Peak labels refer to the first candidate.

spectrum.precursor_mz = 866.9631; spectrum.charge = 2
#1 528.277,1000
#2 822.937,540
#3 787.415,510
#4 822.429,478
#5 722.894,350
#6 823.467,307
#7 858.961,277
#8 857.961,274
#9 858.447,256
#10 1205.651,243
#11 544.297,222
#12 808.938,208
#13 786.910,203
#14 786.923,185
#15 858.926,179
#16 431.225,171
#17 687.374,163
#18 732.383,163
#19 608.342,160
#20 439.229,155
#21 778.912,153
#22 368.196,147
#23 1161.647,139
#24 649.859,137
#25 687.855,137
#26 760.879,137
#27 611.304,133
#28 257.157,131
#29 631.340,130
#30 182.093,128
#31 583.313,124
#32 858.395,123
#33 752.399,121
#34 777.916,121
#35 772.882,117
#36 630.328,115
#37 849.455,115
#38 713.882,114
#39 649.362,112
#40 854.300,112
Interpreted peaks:
431.23: y5
528.28: y6
732.38: y14++
760.88: y15++
544.30: b5
1205.65: b11
687.37: b13++
722.89: b14++
786.92: b15++
822.43: b16++
611.30: y7-H2O
713.88: b14-H2O++
777.92: b15-H2O++
857.96: precursor-H2O++
858.45: precursor-NH3++
368.20: internal PAAQ
439.23: internal PAAQA
822.94: b16++ isotope
Proposed sequence: VLGHHLGKDFTPAAQAA
Assignment confidence: 99%
Modified residues: none
Explained intensity: 56%
Cleavages seen: 9 of 16
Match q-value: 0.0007
Residues the ladder does not order: V1-L2, L6-T11

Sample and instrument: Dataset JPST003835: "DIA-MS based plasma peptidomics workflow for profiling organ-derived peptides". The sample was taken from Mus musculus. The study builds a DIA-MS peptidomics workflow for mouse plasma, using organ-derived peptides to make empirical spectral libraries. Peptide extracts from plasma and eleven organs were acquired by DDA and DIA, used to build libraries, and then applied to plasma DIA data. Sample details: material: plasma; extract: endogenous peptide extract. The analysis was done without digesting the sample with a protease. Tandem mass spectra were obtained on timsTOF HT.